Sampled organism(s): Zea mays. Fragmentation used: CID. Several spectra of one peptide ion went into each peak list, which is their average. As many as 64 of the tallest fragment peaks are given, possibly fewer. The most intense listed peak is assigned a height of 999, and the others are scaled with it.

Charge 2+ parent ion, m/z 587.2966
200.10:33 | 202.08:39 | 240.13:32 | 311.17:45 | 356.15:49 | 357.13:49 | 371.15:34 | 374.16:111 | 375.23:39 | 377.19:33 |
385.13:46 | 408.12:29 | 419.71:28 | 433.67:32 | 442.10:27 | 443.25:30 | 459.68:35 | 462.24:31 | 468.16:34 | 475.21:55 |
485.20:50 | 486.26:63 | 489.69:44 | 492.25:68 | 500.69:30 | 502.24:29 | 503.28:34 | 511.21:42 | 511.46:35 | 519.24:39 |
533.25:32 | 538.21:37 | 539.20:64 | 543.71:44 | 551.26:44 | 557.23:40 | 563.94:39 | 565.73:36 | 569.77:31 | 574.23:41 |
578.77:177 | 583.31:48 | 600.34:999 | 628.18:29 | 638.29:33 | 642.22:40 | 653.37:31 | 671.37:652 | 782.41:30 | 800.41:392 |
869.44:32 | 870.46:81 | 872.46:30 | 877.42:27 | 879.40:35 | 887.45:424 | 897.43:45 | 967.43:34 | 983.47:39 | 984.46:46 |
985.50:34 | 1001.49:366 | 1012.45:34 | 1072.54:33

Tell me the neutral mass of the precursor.
The expression (m/z − 1.00728) × 2 evaluates to 1172.579 Da.

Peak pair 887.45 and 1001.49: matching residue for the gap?
The observed gap, 114.04, agrees with the residue mass of asparagine (N), 114.04.

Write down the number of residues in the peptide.
It has 11 residues.

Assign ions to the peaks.
y3 +SLR (375.23), y4 +Q (503.28), y5 +P (600.34), y6 +A (671.37), y7 +E (800.41), y8 +S (887.45), y9 +N (1001.49), y10 +A (1072.54), b4 (374.16), b6 +EA (574.23), y4-NH3 (486.26), y5-NH3 (583.31), y6-H2O (653.37), y7-H2O (782.41), y8-H2O (869.44), y9-H2O (983.47), y9-NH3 (984.46), b4-H2O (356.15), b4-NH3 (357.13), b5-H2O (485.20), precursor-NH3++ (578.77), internal-NS (202.08)

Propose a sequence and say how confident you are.
TANSEAPQSLR, probability 99%

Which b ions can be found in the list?
b4 and b6.

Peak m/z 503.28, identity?
Assignment for m/z 503.28: y4, i.e. the last 4 residues (QSLR), charge 1+.

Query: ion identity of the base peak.
m/z: 600.34 | Ion: y5 | Description: the last 5 residues (PQSLR), charge 1+

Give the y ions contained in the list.
y3, y4, y5, y6, y7, y8, y9 and y10.